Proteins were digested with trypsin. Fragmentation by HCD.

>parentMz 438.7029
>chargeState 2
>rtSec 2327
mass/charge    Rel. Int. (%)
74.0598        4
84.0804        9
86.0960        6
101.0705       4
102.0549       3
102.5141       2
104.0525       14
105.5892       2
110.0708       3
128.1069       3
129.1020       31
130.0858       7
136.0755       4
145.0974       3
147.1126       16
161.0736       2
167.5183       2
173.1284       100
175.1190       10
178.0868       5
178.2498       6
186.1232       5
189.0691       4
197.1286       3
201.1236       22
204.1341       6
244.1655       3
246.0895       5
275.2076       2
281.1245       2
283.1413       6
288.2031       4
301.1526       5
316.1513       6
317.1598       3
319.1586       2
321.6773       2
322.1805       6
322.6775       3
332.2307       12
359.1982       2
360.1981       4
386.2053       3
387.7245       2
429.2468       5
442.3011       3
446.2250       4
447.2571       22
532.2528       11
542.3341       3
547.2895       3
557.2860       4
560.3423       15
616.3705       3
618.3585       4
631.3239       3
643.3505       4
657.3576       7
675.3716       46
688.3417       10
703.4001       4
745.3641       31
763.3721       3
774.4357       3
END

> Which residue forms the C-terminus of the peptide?
Arginine (R).

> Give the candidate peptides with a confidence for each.
  MGGVNNER, confident

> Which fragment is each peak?
y1+: 175.12
y4+: 532.25
y5+: 631.32
y6+: 688.34
y7+: 745.36
b2+: 189.07
b3+: 246.09
a2+: 161.07
imm(E): 102.05
imm(M): 104.05